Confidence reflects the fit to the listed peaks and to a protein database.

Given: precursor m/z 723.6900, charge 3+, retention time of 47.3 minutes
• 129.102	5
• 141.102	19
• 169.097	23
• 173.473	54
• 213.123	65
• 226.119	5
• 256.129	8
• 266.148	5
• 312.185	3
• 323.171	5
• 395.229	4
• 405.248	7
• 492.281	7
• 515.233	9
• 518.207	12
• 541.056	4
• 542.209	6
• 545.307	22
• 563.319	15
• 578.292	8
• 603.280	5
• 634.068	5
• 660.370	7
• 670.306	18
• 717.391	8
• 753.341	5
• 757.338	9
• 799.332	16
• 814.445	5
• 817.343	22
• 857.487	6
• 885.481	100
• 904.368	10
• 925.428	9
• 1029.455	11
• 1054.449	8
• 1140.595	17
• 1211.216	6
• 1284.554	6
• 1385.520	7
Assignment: APPPLSPPQPASPAEEDKM[Oxidation]PP
Confidence in the match: 90%
Runners-up: -
PTMs: oxidation on M19
Elemental formula: C96H149N23O32S
Precursor mass error: +1.0 ppm
Matched intensity: 66%
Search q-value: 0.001
Source protein: Glucosidase 2 subunit beta (PRKCSH, P14314)
Organism: Homo sapiens
Measured neutral mass: 2168.048 Da
Order not shown by the fragments: A1-P2, P4-S6, P8-Q9, P10-S12, P13-E16, D17-M19
Ion assignments: 141.102: a2; 169.097: b2; 213.123: y2; 226.119: int(PQ); 256.129: int(PAS); 266.148: b3; 323.171: int(PPQ); 395.229: int(PPLS); 405.248: int(PPPL); 492.281: int(PPPLS); 515.233: y9++; 542.209: int(PAEED); 545.307: b6-H2O; 563.319: b6; 578.292: int(PPQPAS); 603.280: y5; 660.370: b7; 670.306: int(PAEEDK); 857.487: a9; 885.481: b9; 1029.455: y9; 1140.595: b12

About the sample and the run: This sample is of Homo sapiens origin. Experimental condition: material: B lymphoblastoid cells (EBV-transformed), HLA-DQ8 immunopurified peptides; extract: anti-HLA-DQ immunoaffinity, acid elution. The analysis was done without digesting the sample with a protease. MS instrument: Orbitrap Fusion.